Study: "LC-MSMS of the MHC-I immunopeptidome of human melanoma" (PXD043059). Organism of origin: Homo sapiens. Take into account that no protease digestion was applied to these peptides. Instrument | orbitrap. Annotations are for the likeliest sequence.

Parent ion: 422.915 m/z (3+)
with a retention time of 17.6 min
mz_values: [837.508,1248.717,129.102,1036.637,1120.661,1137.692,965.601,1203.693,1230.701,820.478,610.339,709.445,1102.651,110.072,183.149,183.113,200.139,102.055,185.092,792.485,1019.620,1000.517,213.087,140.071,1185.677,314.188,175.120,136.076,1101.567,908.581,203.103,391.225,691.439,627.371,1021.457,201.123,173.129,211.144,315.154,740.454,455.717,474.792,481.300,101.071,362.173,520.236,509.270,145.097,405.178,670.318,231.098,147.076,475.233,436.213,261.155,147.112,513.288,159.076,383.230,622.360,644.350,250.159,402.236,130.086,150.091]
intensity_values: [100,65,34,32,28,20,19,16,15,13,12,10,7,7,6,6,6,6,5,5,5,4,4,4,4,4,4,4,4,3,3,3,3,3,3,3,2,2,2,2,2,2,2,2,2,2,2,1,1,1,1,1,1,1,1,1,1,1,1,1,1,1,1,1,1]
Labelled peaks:
ion	m/z
y1 +Q	147.076
y5	627.371
y5++	314.188
y6 +I	740.454
y7 +P	837.508
y8 +K	965.601
y9 +A	1036.637
y10 +T	1137.692
b2 +ET	231.098
b10	1120.661
y4-NH3	513.288
y5-NH3	610.339
y7-NH3	820.478
y8-NH3++	474.792
y9-NH3	1019.620
b2-H2O	213.087
b5-H2O	509.270
b6-H2O	622.360
b10-H2O	1102.651
a1	102.055
a2	203.103
internal-PI-CO	183.149
internal-AK	200.139
internal-PI	211.144
internal-PARR	481.300
internal-PIPARR	691.439
imm(Q)	101.071
Candidate peptides:
1) ETAKPIPARRQ	very high, 99%
Modifications: none | Molecular formula: C54H95N19O16 | Cleavages seen: 7 of 10 | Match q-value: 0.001 | Species: Homo sapiens